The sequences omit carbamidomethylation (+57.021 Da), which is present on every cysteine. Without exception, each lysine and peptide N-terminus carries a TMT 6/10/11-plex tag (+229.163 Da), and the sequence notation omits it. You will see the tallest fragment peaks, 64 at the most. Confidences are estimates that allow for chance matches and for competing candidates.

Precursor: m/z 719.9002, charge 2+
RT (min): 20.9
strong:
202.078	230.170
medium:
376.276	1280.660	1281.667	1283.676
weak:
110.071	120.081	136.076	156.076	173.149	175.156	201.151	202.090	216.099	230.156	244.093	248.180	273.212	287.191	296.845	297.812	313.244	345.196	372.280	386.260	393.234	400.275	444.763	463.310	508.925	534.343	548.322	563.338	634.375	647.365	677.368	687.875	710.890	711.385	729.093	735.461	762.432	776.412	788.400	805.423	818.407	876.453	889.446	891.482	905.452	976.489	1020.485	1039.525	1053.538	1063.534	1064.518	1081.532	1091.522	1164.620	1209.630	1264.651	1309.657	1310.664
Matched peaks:
mz,ion
376.276,y_1 +K
548.322,y_3 +GD
677.368,y_4 +E
805.423,y_5 +Q
876.453,y_6 +A
1039.525,y_7 +Y
287.191,b_1 +G
400.275,b_2 +I
563.338,b_3 +Y
634.375,b_4 +A
762.432,b_5 +Q
891.482,b_6 +E
1063.534,b_8 +GD
788.400,y_5-NH3
372.280,a_2
710.890,parent-H2O(2+)
711.385,parent-NH3(2+)
136.076,imm. Y
230.170,intact tag
Sequences that fit:
- GIYAQEGDK - 0.65
- GLYAQEGDK - 0.30
Measured neutral mass: 1437.786 Da

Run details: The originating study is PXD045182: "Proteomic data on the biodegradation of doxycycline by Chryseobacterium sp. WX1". The sample was sourced from Chryseobacterium sp. P567. Sample details: strain: WX1; material: cells; time: 24 h; medium: doxycycline degradation medium. Digestion enzyme: trypsin. Fragmentation by HCD; spectra measured on Orbitrap Exploris 480.